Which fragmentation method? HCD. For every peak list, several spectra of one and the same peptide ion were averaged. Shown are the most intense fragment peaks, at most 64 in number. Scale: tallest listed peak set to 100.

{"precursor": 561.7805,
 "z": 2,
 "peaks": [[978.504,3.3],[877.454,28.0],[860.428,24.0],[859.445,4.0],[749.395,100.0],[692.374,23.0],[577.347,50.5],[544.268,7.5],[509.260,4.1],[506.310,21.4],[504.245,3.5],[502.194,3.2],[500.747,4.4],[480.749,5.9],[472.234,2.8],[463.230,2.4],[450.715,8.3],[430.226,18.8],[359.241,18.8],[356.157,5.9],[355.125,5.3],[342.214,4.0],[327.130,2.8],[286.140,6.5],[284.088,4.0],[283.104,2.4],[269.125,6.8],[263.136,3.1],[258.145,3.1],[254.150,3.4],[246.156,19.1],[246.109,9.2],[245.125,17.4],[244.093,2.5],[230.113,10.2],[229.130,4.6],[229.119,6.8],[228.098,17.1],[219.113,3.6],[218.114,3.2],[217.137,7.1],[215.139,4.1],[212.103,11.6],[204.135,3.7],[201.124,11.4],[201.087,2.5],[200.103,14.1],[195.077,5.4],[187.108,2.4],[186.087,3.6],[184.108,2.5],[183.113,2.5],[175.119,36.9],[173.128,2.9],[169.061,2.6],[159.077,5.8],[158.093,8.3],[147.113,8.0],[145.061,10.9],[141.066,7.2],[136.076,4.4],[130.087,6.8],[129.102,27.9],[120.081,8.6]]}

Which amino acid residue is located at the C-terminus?
It is arginine (R).

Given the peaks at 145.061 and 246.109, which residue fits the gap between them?
Observed difference: 101.048. Matching residue: threonine (T). Residue mass: 101.048.

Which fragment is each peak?
mz,ion
175.119,y1
246.156,y2
359.241,y3
506.310,y4
577.347,y5
692.374,y6
749.395,y7
877.454,y8
978.504,y9
145.061,b2
246.109,b3
158.093,y1-NH3
229.130,y2-NH3
342.214,y3-NH3
859.445,y8-H2O
860.428,y8-NH3
430.226,y8-H2O 2+
480.749,y9-H2O 2+
509.260,y10-H2O 2+
228.098,b3-H2O
356.157,b4-H2O
218.114,a3
141.066,internal GT-H2O
159.077,internal GT
186.087,internal QG
212.103,internal TQ-H2O
219.113,internal AF
230.113,internal TQ
244.093,internal GDA
120.081,immonium F

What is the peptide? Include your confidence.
{"SGTQGDAFLAR": 0.99}

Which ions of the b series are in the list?
b2 and b3.

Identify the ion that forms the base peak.
The ion observed at m/z 749.395 is y7. It represents the last 7 residues (GDAFLAR), charge 1+.

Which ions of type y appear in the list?
y1, y2, y3, y4, y5, y6, y7, y8 and y9.

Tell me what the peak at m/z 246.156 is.
m/z 246.156 is identified as y2, representing the last 2 residues (AR), charge 1+.